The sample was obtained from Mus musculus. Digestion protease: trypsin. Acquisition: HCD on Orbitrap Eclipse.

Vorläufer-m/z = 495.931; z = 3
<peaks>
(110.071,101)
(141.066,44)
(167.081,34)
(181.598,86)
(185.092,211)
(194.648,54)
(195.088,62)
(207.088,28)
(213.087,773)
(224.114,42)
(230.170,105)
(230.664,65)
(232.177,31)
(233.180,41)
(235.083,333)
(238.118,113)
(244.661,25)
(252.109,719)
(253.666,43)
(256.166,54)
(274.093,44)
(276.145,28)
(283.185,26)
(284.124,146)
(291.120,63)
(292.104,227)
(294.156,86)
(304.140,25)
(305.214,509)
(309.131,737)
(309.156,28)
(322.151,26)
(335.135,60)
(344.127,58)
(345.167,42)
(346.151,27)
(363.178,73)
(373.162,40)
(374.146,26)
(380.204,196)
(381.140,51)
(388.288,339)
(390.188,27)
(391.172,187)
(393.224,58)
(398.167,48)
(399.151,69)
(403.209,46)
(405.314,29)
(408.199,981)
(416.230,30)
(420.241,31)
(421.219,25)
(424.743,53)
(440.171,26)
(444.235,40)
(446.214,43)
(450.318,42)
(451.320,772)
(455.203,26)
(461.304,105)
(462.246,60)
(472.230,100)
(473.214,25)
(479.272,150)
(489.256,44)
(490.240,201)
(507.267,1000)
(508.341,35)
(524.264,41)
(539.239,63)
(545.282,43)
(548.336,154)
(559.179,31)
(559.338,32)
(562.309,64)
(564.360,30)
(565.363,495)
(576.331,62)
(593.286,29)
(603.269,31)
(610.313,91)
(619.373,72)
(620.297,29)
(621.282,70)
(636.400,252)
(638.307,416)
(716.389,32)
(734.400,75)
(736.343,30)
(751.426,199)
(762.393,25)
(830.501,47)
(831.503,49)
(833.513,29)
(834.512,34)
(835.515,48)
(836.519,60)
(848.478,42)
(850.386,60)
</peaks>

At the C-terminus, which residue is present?
K, lysine.

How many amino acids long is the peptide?
Its length is 11 residues.

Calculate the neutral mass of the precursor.
Evaluating 3 × (m/z − 1.00728) gives 1484.771 Da.

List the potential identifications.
{"NHGVVMPDANK[+304.2071]": 0.99}

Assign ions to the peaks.
110.07 H immonium
185.09 internal-PD-CO
195.09 internal-HG
213.09 internal-PD
224.11 a2
235.08 b2-NH3
252.11 b2
256.17 internal-GVV
283.19 y2^2
284.12 internal-PDA
291.12 b3-H2O
292.10 b3-NH3
294.16 internal-HGV
305.21 intact tag
309.13 b3
344.13 internal-MPD
380.20 a4
390.19 b4-H2O
391.17 b4-NH3
393.22 y8^3
398.17 internal-PDAN
408.20 b4
416.23 y5-NH3^2
424.74 y5^2
451.32 y1
479.27 a5
489.26 b5-H2O
490.24 b5-NH3
507.27 b5
548.34 y2-NH3
565.36 y2
610.31 a6
619.37 y3-NH3
620.30 b6-H2O
621.28 b6-NH3
636.40 y3
638.31 b6
734.40 y4-NH3
751.43 y4
848.48 y5
850.39 b8